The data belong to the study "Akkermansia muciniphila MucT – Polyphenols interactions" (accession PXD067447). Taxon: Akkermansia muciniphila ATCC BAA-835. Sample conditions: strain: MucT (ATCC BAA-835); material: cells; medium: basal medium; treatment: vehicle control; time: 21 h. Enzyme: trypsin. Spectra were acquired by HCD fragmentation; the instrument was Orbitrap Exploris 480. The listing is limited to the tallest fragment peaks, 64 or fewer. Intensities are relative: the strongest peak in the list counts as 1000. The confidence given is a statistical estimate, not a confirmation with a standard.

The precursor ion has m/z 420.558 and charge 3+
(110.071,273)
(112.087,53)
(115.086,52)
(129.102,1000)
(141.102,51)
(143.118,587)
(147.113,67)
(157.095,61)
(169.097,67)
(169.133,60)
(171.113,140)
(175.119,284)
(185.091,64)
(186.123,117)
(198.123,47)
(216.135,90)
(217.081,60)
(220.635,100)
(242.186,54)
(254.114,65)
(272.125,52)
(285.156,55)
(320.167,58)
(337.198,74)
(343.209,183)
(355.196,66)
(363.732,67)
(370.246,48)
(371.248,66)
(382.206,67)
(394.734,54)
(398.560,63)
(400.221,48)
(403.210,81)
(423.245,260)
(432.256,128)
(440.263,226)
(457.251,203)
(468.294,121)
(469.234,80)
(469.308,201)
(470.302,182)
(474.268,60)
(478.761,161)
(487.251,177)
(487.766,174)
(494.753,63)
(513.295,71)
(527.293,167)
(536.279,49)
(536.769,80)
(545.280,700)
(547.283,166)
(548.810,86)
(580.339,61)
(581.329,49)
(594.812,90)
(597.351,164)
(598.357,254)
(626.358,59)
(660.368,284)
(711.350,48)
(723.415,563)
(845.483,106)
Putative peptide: AVDEGKLDKER
Conf.: near certain
Modified residues: none
Theoretical neutral mass: 1258.6517 Da
Backbone bonds with an ion: 10 of 10
Source protein: Small ribosomal subunit biogenesis GTPase RsgA (rsgA, B2UNU0)
Location: 305-315
Residues whose order the peaks leave open: none
Peak assignments:
(110.071,273) (unassigned)
(112.087,53) (imm(R-NH3))
(115.086,52) (unassigned)
(129.102,1000) (unassigned)
(141.102,51) (unassigned)
(143.118,587) (a2)
(147.113,67) (unassigned)
(157.095,61) (unassigned)
(169.097,67) (unassigned)
(169.133,60) (unassigned)
(171.113,140) (b2)
(175.119,284) (y1)
(185.091,64) (unassigned)
(186.123,117) (unassigned)
(198.123,47) (unassigned)
(216.135,90) (unassigned)
(217.081,60) (unassigned)
(220.635,100) (unassigned)
(242.186,54) (unassigned)
(254.114,65) (unassigned)
(272.125,52) (unassigned)
(285.156,55) (unassigned)
(320.167,58) (unassigned)
(337.198,74) (unassigned)
(343.209,183) (unassigned)
(355.196,66) (unassigned)
(363.732,67) (unassigned)
(370.246,48) (unassigned)
(371.248,66) (unassigned)
(382.206,67) (unassigned)
(394.734,54) (y6++)
(398.560,63) (unassigned)
(400.221,48) (unassigned)
(403.210,81) (unassigned)
(423.245,260) (y7++)
(432.256,128) (y3)
(440.263,226) (unassigned)
(457.251,203) (unassigned)
(468.294,121) (unassigned)
(469.234,80) (unassigned)
(469.308,201) (unassigned)
(470.302,182) (unassigned)
(474.268,60) (unassigned)
(478.761,161) (b9++)
(487.251,177) (unassigned)
(487.766,174) (y8++)
(494.753,63) (unassigned)
(513.295,71) (unassigned)
(527.293,167) (unassigned)
(536.279,49) (y9-H2O++)
(536.769,80) (y9-NH3++)
(545.280,700) (y9++)
(547.283,166) (y4)
(548.810,86) (unassigned)
(580.339,61) (unassigned)
(581.329,49) (unassigned)
(594.812,90) (y10++)
(597.351,164) (unassigned)
(598.357,254) (unassigned)
(626.358,59) (unassigned)
(660.368,284) (y5)
(711.350,48) (unassigned)
(723.415,563) (unassigned)
(845.483,106) (y7)